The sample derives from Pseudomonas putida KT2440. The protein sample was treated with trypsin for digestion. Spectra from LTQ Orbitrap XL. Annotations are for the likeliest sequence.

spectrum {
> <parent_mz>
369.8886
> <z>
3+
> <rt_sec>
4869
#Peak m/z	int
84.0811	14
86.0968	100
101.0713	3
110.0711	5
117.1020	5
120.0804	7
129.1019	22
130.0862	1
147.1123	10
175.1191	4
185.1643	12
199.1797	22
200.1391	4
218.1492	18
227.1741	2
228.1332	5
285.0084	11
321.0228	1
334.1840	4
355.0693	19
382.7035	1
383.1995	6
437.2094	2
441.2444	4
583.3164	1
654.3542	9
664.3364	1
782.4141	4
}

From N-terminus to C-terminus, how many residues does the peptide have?
Number of residues: 10.

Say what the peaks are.
y1	147.1123
y2	218.1492
y5	583.3164
y6	654.3542
y7	782.4141
y8^2+	441.2444
b2	227.1741
y1-H2O	129.1019
y1-NH3	130.0862
y2-H2O	200.1391
y7-H2O^2+	382.7035
y7-NH3^2+	383.1995
a2	199.1797
int. VQ	228.1332
int. AHLD	437.2094
Imm-K-NH3	84.0811
Imm-L/I	86.0968
Imm-Q	101.0713
Imm-H	110.0711

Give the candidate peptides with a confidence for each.
LLVQAHLDAK - 99%

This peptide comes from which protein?
Quinolinate synthase (nadA, A5VZW1), residues 8 to 17.

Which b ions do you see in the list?
b2.

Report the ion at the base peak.
The signal at m/z 86.0968 corresponds to Imm-L/I, namely the immonium ion of leucine or isoleucine.